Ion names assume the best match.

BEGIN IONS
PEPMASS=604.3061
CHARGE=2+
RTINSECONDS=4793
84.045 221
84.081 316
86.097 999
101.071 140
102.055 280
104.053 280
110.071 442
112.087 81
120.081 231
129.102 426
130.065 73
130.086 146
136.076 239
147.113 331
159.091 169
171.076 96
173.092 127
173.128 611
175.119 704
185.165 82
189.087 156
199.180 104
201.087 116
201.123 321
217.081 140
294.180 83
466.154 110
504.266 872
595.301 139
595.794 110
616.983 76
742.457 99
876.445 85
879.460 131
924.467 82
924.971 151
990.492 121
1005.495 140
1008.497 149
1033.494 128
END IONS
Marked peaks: 86.10 immonium L/I; 504.27 y10++; 175.12 y1; 102.06 immonium E; 84.05 immonium E-H2O; 1005.50 a11; 595.30 precursor-H2O++; 879.46 y8; 1033.49 b11; 173.09 a2; 990.49 y10-NH3; 201.09 b2; 466.15 b5; 595.79 precursor-NH3++; 742.46 y7; 112.09 immonium R-NH3
Assignment: AEAGDNLGALVR and a sodium ion in place of a proton (+21.982 Da), position not fixed by the fragments
Assignment confidence: 0.30

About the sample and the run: The study's record names Homo sapiens and Mus musculus. The digest was prepared with trypsin. Source instrument: Q Exactive.